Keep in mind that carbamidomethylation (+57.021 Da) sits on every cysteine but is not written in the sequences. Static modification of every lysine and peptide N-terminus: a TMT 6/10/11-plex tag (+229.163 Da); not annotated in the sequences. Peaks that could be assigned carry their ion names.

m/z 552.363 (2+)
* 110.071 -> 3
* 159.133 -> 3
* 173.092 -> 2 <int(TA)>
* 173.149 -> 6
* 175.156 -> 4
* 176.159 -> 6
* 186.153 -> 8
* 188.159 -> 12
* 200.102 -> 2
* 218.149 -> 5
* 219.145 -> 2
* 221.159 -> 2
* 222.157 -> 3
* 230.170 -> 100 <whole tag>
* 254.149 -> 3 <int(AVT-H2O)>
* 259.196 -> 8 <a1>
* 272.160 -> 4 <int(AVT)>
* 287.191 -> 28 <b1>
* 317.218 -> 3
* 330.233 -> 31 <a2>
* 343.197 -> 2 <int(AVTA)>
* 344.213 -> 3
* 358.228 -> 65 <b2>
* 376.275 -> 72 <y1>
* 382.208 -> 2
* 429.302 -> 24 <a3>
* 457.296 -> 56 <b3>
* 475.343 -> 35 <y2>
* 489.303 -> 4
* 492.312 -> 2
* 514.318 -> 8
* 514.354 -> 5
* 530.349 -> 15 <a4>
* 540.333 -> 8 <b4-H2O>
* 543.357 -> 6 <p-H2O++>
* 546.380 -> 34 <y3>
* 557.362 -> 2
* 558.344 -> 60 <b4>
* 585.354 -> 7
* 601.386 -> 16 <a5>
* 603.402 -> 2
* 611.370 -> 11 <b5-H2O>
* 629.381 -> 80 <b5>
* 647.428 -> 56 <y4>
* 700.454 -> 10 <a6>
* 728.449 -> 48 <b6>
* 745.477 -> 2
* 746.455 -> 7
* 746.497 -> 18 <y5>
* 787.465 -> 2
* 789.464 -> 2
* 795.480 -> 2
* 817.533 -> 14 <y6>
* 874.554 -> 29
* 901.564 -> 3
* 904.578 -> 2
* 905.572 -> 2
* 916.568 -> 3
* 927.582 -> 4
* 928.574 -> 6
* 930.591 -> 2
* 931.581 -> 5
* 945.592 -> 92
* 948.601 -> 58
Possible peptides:
- GAVTAVK (confidence 99%)
Modified residues: only the fixed ones | Molecular formula: C44[13C]8H92N10[15N]2O13 | Monoisotopic mass: 1102.7116 Da | Share of listed intensity explained: 72% | Bond coverage: 6 of 6

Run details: Organism: Drosophila melanogaster. The sample: material: embryos; time: 18-24 h after egg laying; extract: anti-HA immunoprecipitation; mixed conditions: BRWD3-HA IP and Oregon-R control IP, 3 replicates each. Protease: trypsin. Mass spectrometer Orbitrap Fusion, fragmentation HCD.